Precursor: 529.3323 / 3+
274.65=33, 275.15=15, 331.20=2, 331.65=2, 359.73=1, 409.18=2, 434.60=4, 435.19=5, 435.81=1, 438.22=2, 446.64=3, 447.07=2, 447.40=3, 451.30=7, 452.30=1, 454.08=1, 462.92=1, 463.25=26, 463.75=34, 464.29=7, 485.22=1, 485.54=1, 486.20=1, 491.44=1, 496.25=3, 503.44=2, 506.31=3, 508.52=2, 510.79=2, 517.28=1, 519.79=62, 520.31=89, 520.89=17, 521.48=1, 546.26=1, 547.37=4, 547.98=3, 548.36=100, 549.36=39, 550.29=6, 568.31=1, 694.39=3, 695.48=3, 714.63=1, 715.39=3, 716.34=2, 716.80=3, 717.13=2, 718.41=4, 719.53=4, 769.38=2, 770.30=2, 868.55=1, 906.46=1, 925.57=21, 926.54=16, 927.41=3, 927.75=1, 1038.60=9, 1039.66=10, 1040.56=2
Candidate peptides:
1. [TMTpro]-TTVYVGLPK[TMTpro] (confidence 0.99)
Modifications: a TMTpro tag on the N-terminus and a TMTpro tag on K9 | Theoretical neutral mass: 1584.9736 Da | Share of listed intensity explained: 58% | Bond coverage: 5 of 8 | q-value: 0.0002 | Protein: Bona fide RidA/YjgF/TdcF/RutC subgroup (KY5_5130, A0A291QF16) | Precursor neutral mass: 1584.975 Da | Order taken from the database: T1-Y4
Peak identities: y2(2+) at 274.65 | y3(2+) at 331.20 | y1 at 451.30 | y1+i at 452.30 | b6(2+) at 463.75 | b7(2+) at 520.31 | y2 at 548.36 | y2+i at 549.36 | y4 at 718.41 | b4 at 769.38 | b6 at 925.57 | b7 at 1038.60

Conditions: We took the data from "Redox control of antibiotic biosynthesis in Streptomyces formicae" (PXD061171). The sample was taken from Streptomyces formicae. Sample conditions: material: whole-cell biomass; medium: SFM agar; time: 5 days growth. Digestion enzyme: trypsin. Instrument: Orbitrap Eclipse, CID. The fragment scans are low resolution (about ±0.5 m/z).